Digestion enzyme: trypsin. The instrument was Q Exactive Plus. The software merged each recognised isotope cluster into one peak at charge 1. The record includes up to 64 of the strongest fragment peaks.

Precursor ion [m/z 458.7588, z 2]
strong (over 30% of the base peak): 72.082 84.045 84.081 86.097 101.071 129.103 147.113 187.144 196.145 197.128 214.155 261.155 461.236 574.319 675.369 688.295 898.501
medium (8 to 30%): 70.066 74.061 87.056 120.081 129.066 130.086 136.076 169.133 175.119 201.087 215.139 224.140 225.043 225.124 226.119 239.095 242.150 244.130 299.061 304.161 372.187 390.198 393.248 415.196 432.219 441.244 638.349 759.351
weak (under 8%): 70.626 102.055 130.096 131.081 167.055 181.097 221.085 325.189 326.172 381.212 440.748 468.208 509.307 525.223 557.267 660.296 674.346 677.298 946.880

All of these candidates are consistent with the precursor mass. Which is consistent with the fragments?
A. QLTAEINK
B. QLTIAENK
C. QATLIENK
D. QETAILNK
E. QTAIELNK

Which one? B, QLTIAENK. Matched ions (b and y): 5 for A, 7 for B, 3 for C, 2 for D and 2 for E.

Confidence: firm, 99%
Annotation: 74.061 (T immonium) | 84.045 (E-H2O immonium) | 84.081 (K-NH3 immonium) | 86.097 (L/I immonium) | 87.056 (N immonium) | 101.071 (a1) | 102.055 (E immonium) | 129.103 (y1-H2O) | 130.086 (y1-NH3) | 147.113 (y1) | 187.144 (int. LT-CO) | 197.128 (int. LT-H2O) | 201.087 (int. AE) | 214.155 (a2) | 215.139 (int. LT) | 224.140 (b2-H2O) | 225.124 (b2-NH3) | 242.150 (b2) | 244.130 (y2-NH3) | 261.155 (y2) | 325.189 (b3-H2O) | 326.172 (b3-NH3) | 372.187 (y3-H2O) | 390.198 (y3) | 461.236 (y4) | 509.307 (b5-H2O) | 574.319 (y5) | 638.349 (b6-H2O) | 675.369 (y6)